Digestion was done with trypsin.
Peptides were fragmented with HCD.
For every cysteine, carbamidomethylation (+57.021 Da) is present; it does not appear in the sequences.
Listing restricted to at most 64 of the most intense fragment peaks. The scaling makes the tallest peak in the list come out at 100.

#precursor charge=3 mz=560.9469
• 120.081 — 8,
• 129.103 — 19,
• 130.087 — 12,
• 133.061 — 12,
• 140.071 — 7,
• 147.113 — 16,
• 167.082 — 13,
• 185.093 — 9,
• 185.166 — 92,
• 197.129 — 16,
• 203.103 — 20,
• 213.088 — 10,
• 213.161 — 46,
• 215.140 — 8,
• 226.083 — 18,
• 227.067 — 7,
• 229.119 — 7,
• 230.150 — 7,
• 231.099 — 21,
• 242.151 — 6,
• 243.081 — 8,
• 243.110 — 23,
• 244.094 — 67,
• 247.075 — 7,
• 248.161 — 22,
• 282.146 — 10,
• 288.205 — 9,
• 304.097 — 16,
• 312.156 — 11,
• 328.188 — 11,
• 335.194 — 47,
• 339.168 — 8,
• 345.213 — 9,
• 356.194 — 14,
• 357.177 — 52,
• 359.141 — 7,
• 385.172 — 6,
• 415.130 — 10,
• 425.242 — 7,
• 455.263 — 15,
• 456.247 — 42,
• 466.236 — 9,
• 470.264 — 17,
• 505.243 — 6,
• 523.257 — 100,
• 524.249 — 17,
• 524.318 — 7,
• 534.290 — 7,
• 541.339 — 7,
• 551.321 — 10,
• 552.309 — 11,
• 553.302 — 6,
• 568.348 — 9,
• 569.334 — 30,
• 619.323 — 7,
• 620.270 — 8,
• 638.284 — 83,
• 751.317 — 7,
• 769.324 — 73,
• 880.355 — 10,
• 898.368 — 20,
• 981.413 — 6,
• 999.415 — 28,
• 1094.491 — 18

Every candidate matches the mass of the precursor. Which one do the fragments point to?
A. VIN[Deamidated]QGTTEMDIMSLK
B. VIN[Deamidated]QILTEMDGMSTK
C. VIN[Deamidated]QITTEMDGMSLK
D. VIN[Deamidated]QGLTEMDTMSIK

Result: B, VIN[Deamidated]QILTEMDGMSTK. Matched b and y ion counts: 4 for A, 13 for B, 5 for C and 4 for D.

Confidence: very likely
Peak annotations: 129.10 (y1-H2O), 130.09 (y1-NH3), 147.11 (y1), 185.17 (a2), 197.13 (internal LT-H2O), 203.10 (internal TE-CO), 213.09 (internal TE-H2O), 213.16 (b2), 215.14 (internal LT), 229.12 (internal IN[Deamidated]), 230.15 (y2-H2O), 231.10 (internal TE), 242.15 (internal QI), 244.09 (internal N[Deamidated]Q), 247.08 (internal MD), 248.16 (y2), 304.10 (internal MDG), 328.19 (b3), 335.19 (y3), 357.18 (internal IN[Deamidated]Q), 456.25 (b4), 466.24 (y4), 470.26 (internal IN[Deamidated]QI), 505.24 (y5-H2O), 523.26 (y5), 541.34 (a5), 551.32 (b5-H2O), 552.31 (b5-NH3), 569.33 (b5), 620.27 (y6-H2O), 638.28 (y6), 751.32 (y7-H2O), 769.32 (y7), 880.36 (y8-H2O), 898.37 (y8), 981.41 (y9-H2O), 999.42 (y9), 1094.49 (y10-H2O)